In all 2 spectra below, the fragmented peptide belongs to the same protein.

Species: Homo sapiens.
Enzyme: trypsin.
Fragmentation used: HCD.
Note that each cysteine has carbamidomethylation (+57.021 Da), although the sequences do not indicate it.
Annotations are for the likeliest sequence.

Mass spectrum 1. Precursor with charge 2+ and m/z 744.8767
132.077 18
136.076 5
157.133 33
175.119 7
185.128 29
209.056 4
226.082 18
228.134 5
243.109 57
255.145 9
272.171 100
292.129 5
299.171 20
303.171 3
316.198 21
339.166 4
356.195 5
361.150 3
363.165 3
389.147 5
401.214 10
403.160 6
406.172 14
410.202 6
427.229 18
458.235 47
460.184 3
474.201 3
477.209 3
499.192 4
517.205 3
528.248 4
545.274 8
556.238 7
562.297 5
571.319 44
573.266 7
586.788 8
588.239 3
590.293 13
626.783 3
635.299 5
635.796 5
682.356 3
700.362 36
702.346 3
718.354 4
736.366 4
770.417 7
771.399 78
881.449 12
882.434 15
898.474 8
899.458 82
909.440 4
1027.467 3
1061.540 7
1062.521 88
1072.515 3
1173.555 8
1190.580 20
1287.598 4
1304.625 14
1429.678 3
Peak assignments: y1 at 175.12; y2 at 272.17; y3 at 401.21; y4 at 458.24; y5 at 571.32; y6 at 700.36; y7 at 771.40; y8 at 899.46; y9 at 1062.52; y10 at 1190.58; y11 at 1304.63; b2 at 185.13; b3 at 299.17; b4 at 427.23; b5 at 590.29; b6 at 718.35; y2-NH3 at 255.15; y6-H2O at 682.36; y8-H2O at 881.45; y8-NH3 at 882.43; y10-NH3 at 1173.56; y10-H2O++ at 586.79; y11-NH3 at 1287.60; b4-NH3 at 410.20; b5-NH3 at 573.27; a2 at 157.13; a5 at 562.30; prec-NH3++ at 736.37; internal LN at 228.13; internal NQ at 243.11; internal QY at 292.13; internal LNQ at 356.20; internal YQA at 363.17; internal NQY at 406.17; imm. Y at 136.08
Possible peptides: {"ALNQYQAQ(deam)LGEPR": 0.99}

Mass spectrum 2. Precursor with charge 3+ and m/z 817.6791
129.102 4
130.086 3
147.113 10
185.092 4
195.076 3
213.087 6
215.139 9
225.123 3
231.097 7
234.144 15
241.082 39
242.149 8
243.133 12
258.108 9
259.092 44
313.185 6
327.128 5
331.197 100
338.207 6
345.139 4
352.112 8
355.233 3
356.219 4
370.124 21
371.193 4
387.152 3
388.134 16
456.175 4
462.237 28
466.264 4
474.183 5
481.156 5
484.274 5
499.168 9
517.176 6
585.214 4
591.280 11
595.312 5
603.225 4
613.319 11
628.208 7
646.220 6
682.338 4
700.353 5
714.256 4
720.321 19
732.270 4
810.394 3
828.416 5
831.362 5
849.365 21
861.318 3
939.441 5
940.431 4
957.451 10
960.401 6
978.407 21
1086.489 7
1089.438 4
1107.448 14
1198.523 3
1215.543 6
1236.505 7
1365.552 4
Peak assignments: y1 at 147.11; y2 at 234.14; y3 at 331.20; y4 at 462.24; y5 at 591.28; y6 at 720.32; y7 at 849.37; y8 at 978.41; y9 at 1107.45; b2 at 243.13; b3 at 356.22; b4 at 484.27; b5 at 613.32; b6 at 700.35; b7 at 828.42; b8 at 957.45; b9 at 1086.49; b10 at 1215.54; y1-H2O at 129.10; y1-NH3 at 130.09; y3-H2O at 313.19; y8-H2O at 960.40; y9-H2O at 1089.44; b2-H2O at 225.12; b3-H2O at 338.21; b4-H2O at 466.26; b5-H2O at 595.31; b6-H2O at 682.34; b7-H2O at 810.39; b8-H2O at 939.44; b8-NH3 at 940.43; a2 at 215.14; internal PS at 185.09; internal EE-CO at 231.10; internal EE-H2O at 241.08; internal LQ at 242.15; internal QE at 258.11; internal EE at 259.09; internal QES-H2O at 327.13; internal QES at 345.14; internal LLQ at 355.23; internal EEE-H2O at 370.12; internal LQE at 371.19; internal QEE at 387.15; internal EEE at 388.13; internal ESQE at 474.18; internal EEEE at 517.18
Possible peptides: {"ELLQESQEEEEEEEEEMPSK": 0.99}

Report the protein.
Prolyl 3-hydroxylase 3 (P3H3, Q8IVL6).

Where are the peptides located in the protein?
ALNQYQAQLGEPR (355-367), ELLQESQEEEEEEEEEMPSK (689-708).

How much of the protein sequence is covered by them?
They account for 33 of the protein's 736 residues (4%).